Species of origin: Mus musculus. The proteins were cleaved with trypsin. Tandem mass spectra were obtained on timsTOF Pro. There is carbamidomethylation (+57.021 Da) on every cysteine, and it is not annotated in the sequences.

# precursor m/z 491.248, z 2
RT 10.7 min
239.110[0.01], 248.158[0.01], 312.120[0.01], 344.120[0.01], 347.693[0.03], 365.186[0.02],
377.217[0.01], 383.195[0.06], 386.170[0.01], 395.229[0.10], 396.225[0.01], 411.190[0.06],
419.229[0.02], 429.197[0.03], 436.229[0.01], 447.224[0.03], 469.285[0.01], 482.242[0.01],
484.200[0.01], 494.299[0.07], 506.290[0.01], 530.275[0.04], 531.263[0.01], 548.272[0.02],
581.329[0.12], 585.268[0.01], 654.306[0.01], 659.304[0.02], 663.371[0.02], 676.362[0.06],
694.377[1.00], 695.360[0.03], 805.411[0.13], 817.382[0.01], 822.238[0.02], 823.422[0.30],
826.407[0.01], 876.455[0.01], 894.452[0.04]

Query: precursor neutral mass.
980.481 Da. Working: subtract the proton mass 1.00728 from the m/z, then multiply by 2.

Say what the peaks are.
248.158 → y(2)+
395.229 → y(3)+
494.299 → y(4)+
581.329 → y(5)+
694.377 → y(6)+
347.693 → y(6)++
823.422 → y(7)+
894.452 → y(8)+
377.217 → y(3)-H2O+
676.362 → y(6)-H2O+
805.411 → y(7)-H2O+
876.455 → y(8)-H2O+
817.382 → b(8)-H2O+
482.242 → precursor-H2O++
429.197 → EP[+15.9949]SV internal
447.224 → P[+15.9949]SVF internal
548.272 → P[+15.9949]SVFT internal

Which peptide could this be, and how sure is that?
SAEP[+15.9949]SVFTK [90%]

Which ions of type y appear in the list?
y2, y3, y4, y5, y6, y7 and y8.